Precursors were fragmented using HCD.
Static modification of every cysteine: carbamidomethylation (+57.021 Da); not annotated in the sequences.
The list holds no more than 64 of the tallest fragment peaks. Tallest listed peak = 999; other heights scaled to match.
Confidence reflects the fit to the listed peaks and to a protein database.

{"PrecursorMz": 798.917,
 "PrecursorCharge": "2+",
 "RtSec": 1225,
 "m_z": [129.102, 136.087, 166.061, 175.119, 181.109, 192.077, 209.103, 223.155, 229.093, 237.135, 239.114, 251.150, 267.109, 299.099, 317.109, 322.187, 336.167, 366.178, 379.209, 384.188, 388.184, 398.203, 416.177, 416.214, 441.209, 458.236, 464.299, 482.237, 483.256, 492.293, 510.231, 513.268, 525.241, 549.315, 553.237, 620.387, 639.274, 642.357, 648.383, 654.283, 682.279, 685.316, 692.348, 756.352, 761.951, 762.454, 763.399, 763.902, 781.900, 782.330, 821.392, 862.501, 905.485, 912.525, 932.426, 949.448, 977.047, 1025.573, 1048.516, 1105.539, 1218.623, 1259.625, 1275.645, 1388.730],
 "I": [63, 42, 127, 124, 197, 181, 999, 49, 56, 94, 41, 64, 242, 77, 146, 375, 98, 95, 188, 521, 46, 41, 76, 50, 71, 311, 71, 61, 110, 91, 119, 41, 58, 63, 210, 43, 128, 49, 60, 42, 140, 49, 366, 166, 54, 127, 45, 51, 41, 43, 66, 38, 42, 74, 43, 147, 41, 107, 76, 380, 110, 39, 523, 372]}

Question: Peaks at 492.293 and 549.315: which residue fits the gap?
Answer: They sit 57.022 apart, and that matches glycine (G) (residue mass 57.021).

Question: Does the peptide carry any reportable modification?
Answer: No.

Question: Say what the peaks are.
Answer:
175.119 → y1
458.236 → y4
692.348 → y6
821.392 → y7
949.448 → y8
1048.516 → y9
1105.539 → y10
1218.623 → y11
1275.645 → y12
1388.730 → y13
763.399 → y14^2
209.103 → b2
322.187 → b3
379.209 → b4
492.293 → b5
549.315 → b6
648.383 → b7
905.485 → b9
441.209 → y4-NH3
932.426 → y8-NH3
181.109 → a2
464.299 → a5
620.387 → a7
223.155 → int(HL-CO)
251.150 → int(HL)
763.902 → y14^2+i

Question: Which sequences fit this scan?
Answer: AHLGLGVQEPHPGER (0.99)

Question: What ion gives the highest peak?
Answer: m/z 209.103 is labelled b2, which refers to the first 2 residues (AH), charge 1+.

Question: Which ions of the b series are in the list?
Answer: b2, b3, b4, b5, b6, b7 and b9.